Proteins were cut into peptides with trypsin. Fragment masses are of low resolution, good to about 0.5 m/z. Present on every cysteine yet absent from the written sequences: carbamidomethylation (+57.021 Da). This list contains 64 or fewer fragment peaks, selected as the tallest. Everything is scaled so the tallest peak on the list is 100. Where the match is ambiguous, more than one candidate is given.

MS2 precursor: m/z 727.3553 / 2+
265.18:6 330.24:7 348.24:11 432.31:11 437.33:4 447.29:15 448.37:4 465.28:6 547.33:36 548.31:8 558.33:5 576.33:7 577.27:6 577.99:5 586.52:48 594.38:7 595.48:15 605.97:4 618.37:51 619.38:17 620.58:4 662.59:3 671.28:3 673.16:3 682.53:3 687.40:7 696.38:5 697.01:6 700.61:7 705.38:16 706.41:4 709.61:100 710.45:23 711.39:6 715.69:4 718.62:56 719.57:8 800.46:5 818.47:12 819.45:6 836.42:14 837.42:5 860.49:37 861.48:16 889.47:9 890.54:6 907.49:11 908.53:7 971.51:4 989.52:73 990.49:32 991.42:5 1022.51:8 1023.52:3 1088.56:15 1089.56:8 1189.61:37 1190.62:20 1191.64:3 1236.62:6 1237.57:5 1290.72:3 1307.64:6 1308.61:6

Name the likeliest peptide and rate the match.
YTTVEELADDVAK - confident

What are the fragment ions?
265.18: b2, 348.24: b3-H2O, 432.31: y4, 437.33: a4, 447.29: b4-H2O, 448.37: b4-H2O 13C, 465.28: b4, 547.33: y5, 548.31: y5 13C, 576.33: b5-H2O, 586.52: y11-H2O^2, 594.38: b5, 595.48: y11^2, 618.37: y6, 619.38: y6 13C, 705.38: b6-H2O, 706.41: b6-H2O 13C, 718.62: prec-H2O^2, 818.47: b7-H2O, 836.42: b7, 837.42: b7 13C, 860.49: y8, 861.48: y8 13C, 889.47: b8-H2O, 890.54: b8-H2O 13C, 907.49: b8, 908.53: b8 13C, 971.51: y9-H2O, 989.52: y9, 990.49: y9 13C, 1022.51: b9, 1023.52: b9 13C, 1088.56: y10, 1089.56: y10 13C, 1189.61: y11, 1190.62: y11 13C, 1236.62: b11, 1237.57: b11 13C, 1290.72: y12, 1307.64: b12, 1308.61: b12 13C

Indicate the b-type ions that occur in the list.
b2, b4, b5, b7, b8, b9, b11 and b12.